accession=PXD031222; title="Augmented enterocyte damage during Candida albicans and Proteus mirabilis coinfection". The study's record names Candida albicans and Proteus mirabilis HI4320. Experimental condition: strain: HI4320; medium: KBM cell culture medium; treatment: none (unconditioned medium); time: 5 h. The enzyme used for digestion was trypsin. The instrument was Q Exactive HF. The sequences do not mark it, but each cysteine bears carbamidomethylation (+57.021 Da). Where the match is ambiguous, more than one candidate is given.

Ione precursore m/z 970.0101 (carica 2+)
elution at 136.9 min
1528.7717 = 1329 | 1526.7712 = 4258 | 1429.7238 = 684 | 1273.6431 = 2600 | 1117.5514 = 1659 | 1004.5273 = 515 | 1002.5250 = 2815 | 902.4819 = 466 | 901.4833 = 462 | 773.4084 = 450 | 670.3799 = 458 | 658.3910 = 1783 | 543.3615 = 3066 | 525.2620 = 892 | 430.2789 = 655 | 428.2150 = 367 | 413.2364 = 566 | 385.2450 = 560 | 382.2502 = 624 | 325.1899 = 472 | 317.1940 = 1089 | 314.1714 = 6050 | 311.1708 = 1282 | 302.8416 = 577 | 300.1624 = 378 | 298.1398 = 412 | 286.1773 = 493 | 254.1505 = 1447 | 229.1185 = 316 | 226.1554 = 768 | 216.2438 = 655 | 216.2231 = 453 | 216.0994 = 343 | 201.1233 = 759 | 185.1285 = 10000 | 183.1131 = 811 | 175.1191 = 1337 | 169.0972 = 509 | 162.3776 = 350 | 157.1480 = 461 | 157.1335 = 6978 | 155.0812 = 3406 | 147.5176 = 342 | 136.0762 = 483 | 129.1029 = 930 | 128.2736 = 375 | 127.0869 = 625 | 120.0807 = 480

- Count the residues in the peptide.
  The peptide is 19 residues long.

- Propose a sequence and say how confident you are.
  - ALEVPGVGVDTQDDLIAAR	near certain, 99%

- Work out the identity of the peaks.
  127.0869: int. PG-CO
155.0812: int. PG
157.1335: a2+
175.1191: y1+
185.1285: b2+
201.1233: int. EV-CO
229.1185: int. EV
254.1505: int. VPG
286.1773: a3+
300.1624: y3-NH3+
311.1708: int. PGVG
314.1714: b3+
317.1940: y3+
385.2450: a4+
413.2364: b4+
430.2789: y4+
543.3615: y5+
658.3910: y6+
773.4084: y7+
901.4833: y8+
902.4819: y8+ 13C
1002.5250: y9+
1117.5514: y10+
1273.6431: y12+
1429.7238: y14+
1526.7712: y15+

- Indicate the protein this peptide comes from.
  3-deoxy-manno-octulosonate cytidylyltransferase (kdsB, B4ET34, Proteus mirabilis), residues 225 to 243.

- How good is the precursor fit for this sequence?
  The error is -0.1 ppm, given a calculated m/z of 970.0102.

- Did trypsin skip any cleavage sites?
  No missed cleavages.

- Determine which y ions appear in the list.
  y1, y3, y4, y5, y6, y7, y8, y9, y10, y12, y14 and y15.